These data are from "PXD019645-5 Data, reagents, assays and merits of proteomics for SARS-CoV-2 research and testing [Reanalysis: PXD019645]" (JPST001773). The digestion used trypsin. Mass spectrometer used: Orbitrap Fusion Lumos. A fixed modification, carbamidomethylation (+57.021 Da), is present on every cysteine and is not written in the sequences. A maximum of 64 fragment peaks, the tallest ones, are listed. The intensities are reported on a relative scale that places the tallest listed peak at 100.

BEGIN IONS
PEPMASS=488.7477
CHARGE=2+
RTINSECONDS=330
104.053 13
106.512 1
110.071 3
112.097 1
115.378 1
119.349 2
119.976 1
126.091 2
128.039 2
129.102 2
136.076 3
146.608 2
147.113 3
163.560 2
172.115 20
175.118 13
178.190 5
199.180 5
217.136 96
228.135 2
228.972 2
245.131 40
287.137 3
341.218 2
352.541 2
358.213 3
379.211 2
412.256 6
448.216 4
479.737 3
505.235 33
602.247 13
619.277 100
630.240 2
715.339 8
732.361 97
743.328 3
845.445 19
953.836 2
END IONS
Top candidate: MILNGWDK
ID confidence: confident
Next best: nothing close
Theoretical neutral mass: 975.4848 Da | Precursor error: -4.0 ppm | Intensity explained: 83% | Cleavages seen: 6 of 7 | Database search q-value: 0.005
Explained peaks: {"M immonium": 104.053, "y(1)-18": 129.102, "y(1)": 147.113, "a(2)": 217.136, "b(2)": 245.131, "int ILN": 341.218, "b(3)": 358.213, "y(3)": 448.216, "p-18^2": 479.737, "y(4)": 505.235, "y(5)-17": 602.247, "y(5)": 619.277, "y(6)-17": 715.339, "y(6)": 732.361, "y(7)": 845.445}